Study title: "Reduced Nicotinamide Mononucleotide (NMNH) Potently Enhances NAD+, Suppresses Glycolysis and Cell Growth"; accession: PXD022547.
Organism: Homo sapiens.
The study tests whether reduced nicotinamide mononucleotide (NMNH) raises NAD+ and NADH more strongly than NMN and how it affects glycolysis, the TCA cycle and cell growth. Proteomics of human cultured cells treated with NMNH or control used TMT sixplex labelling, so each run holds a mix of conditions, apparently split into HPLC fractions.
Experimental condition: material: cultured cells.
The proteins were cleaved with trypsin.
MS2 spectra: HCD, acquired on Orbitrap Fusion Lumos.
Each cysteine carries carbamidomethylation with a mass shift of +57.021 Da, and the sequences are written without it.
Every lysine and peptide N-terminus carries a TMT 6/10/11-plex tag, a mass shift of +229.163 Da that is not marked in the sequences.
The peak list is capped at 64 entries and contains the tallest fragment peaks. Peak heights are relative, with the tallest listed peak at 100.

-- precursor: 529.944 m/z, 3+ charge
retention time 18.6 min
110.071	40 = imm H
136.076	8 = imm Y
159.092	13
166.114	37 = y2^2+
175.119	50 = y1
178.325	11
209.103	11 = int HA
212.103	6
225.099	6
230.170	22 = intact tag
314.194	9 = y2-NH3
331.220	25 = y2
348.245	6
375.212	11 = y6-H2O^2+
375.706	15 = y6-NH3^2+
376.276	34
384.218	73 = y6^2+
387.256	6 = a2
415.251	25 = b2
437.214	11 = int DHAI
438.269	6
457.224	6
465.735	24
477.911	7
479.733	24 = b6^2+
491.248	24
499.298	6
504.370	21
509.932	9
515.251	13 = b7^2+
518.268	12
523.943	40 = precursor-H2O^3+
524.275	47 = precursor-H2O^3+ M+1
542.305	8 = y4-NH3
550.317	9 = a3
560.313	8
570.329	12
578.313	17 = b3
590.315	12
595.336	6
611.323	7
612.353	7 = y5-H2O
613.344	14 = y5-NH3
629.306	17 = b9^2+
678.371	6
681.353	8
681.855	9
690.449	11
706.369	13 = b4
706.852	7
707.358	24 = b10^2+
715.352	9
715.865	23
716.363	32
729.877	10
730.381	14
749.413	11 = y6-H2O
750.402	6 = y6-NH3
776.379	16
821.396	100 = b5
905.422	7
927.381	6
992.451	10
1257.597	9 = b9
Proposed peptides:
1) GQYQDHAIDRR 0.99
Formula: C64[13C]4H107N22[15N]O21
Theoretical neutral mass: 1586.8116 Da
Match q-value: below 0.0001
Protein's organism: Homo sapiens